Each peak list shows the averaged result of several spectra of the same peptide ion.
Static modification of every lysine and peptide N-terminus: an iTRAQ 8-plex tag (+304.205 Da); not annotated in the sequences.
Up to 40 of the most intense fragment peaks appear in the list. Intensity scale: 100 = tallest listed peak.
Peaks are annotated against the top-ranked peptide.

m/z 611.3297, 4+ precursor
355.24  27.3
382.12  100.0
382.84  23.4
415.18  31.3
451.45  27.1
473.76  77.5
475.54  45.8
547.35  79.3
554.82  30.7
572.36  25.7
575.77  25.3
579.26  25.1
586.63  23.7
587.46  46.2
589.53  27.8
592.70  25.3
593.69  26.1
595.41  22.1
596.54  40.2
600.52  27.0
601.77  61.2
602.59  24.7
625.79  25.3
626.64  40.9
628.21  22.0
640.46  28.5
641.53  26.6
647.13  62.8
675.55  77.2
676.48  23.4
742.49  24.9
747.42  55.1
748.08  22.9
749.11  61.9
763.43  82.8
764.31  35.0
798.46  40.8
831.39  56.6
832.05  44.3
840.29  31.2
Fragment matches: {"595.41": "y5", "763.43": "y7 +PA", "596.54": "y10++ +EIW", "647.13": "y11++ +T", "675.55": "y12++ +G", "749.11": "y13++ +F", "798.46": "y14++ +V", "626.64": "b10++", "747.42": "b12++ +EI", "840.29": "b13++ +W", "764.31": "y7 13C"}
Suggested sequence: VIATSAVFGTEIWPAAEYGR
Confidence: probable, 90%
Modifications: only the fixed ones; Matched intensity: 34%; Backbone bonds with an ion: 8 of 19; From protein: Protein MET1, chloroplastic (MET1, Q94BS2)

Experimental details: The sample derives from Arabidopsis thaliana. Acquired with CID fragmentation. The fragment scans are low resolution (about ±0.5 m/z).